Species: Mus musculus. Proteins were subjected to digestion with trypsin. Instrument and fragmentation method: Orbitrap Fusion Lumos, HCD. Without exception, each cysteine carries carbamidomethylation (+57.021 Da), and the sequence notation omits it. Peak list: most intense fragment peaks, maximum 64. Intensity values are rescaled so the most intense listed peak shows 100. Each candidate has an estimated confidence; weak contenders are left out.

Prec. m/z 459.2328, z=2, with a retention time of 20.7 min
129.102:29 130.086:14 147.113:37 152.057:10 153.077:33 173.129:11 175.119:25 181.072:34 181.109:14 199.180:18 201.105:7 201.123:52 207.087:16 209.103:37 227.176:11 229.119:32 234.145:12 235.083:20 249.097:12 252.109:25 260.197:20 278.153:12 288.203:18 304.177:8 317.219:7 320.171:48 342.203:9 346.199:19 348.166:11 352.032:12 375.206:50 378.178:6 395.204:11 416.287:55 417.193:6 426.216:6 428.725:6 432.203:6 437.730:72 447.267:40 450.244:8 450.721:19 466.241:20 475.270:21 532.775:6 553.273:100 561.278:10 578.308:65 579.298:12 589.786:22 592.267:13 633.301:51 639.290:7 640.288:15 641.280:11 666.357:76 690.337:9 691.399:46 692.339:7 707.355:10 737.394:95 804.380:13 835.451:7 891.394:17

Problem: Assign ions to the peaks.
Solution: y1 (175.119); y3 (395.204); y4 (466.241); y5 (553.273); y6 (666.357); y7 (737.394); b1 (181.072); b2 (252.109); y2-H2O (320.171); y3-NH3 (378.178); a1 (153.077); prec-NH3^2+ (450.721)

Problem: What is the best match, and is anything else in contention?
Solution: {"[Carbamyl]-HALSAGYR": 0.85, "other": 0.15}

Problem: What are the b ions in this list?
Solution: b1 and b2.

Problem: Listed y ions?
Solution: y1, y3, y4, y5, y6 and y7.